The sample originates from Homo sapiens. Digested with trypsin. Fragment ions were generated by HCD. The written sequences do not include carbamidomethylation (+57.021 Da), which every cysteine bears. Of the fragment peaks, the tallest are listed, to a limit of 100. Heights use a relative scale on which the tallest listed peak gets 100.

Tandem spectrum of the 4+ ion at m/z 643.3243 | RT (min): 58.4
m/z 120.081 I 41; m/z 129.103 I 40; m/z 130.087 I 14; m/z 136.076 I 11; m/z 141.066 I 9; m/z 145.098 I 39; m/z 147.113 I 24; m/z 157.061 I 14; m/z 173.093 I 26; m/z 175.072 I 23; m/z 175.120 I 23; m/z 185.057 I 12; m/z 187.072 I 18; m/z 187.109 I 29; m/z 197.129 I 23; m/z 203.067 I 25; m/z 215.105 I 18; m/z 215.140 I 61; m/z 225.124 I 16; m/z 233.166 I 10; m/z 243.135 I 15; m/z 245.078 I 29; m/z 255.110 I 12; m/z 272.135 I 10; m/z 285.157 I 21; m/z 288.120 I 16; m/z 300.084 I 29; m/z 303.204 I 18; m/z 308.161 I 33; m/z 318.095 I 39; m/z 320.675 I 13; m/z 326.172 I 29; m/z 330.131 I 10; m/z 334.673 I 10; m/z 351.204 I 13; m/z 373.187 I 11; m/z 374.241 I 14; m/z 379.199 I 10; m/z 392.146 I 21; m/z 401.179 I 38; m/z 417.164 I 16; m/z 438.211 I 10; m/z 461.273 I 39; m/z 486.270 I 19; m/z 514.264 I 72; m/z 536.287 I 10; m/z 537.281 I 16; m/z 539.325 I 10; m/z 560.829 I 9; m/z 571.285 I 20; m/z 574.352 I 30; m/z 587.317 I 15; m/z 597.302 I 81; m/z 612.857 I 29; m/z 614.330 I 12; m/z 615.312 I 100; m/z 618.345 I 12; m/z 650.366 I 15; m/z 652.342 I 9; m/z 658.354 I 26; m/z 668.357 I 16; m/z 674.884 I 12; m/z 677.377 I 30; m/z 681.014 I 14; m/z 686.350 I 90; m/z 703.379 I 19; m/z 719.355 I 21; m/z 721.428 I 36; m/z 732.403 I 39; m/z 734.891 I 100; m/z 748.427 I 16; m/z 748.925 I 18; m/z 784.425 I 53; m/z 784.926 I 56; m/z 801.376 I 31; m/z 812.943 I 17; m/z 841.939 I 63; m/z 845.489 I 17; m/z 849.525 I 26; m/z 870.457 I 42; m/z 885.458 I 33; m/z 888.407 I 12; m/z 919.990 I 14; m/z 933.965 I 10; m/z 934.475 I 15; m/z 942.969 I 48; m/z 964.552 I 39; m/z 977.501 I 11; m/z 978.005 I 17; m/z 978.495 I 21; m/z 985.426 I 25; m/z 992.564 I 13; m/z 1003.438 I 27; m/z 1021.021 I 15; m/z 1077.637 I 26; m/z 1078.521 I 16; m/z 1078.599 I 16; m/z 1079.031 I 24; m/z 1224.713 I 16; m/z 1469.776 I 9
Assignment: DRELTADSDVDEFLDKFLSAGVK
Posterior probability: 99%
Chemical formula: C112H176N28O41; Precursor error: +5.2 ppm; Backbone bonds with an ion: 19 of 22; Measured neutral mass: 2569.268 Da
Ion assignments: 615.312 is b5, 734.891 is y13^2+, 686.350 is b6, 597.302 is b5-H2O, 514.264 is b4, 841.939 is y15^2+, 215.140 is LT internal, 784.926 is y14^2+ M+1, 784.425 is y14^2+, 942.969 is y17^2+, 120.081 is imm F, 129.103 is y1-H2O, 964.552 is y9, 461.273 is y5, 145.098 is TA-CO internal, 318.095 is DSD internal, 401.179 is b3, 721.428 is y7, 308.161 is b5^2+, 885.458 is y16^2+, 801.376 is b7, 677.377 is y12^2+, 612.857 is y11^2+, 245.078 is DE internal, 300.084 is DSD-H2O internal, 187.109 is DV-CO internal, 1003.438 is b9, 849.525 is y8, 1077.637 is y10, 173.093 is TA internal, 658.354 is a6, 203.067 is DS internal, 985.426 is b9-H2O, 147.113 is y1, 197.129 is LT-H2O internal, 175.072 is DS-CO internal, 392.146 is DEF internal, 978.495 is y18^2+, 486.270 is a4, 215.105 is DV internal, 187.072 is AD internal, 303.204 is y3, 1224.713 is y11, 225.124 is EL-H2O internal, 288.120 is TAD internal, 417.164 is DSDV internal, 243.135 is EL internal, 934.475 is y17-H2O^2+ M+1, 587.317 is a5, 374.241 is y4, 130.087 is y1-NH3, 185.057 is DS-H2O internal, 888.407 is b8, 255.110 is b2-NH3, 373.187 is a3, 272.135 is b2, 933.965 is y17-H2O^2+, 539.325 is y10^2+, 334.673 is b6-H2O^2+, 330.131 is DVD internal